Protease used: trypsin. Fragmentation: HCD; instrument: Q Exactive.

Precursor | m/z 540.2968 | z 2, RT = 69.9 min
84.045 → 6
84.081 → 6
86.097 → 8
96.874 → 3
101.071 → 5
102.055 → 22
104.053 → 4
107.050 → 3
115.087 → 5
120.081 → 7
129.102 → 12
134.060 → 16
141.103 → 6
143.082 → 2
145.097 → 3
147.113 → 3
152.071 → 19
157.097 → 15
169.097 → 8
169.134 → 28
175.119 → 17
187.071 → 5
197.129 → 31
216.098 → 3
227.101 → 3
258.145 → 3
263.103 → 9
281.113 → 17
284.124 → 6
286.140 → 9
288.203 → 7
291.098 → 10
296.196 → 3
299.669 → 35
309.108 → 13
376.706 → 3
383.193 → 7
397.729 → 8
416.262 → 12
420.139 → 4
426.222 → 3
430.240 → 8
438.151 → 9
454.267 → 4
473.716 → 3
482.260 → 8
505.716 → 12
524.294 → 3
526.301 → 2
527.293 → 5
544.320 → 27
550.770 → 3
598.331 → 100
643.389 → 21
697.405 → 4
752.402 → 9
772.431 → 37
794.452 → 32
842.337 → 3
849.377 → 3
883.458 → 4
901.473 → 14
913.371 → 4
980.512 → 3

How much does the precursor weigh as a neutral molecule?
Take the m/z, subtract 1.00728, multiply what remains by 2, and you get 1078.579 Da.

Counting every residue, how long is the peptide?
Peptide length = 11 residues.

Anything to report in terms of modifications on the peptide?
No reportable modification.

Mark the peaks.
175.119 = y1 | 430.240 = y4 | 598.331 = y6 | 299.669 = y6++ | 697.405 = y7 | 794.452 = y8 | 397.729 = y8++ | 980.512 = y10 | 157.097 = b2 | 286.140 = b3 | 383.193 = b4 | 482.260 = b5 | 129.102 = a2 | 258.145 = a3 | 454.267 = a5 | 284.124 = internal GEP | 84.045 = immonium E-H2O | 102.055 = immonium E

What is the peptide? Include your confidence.
1. VGEPVPAPASR: 0.99

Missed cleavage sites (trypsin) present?
Zero missed sites.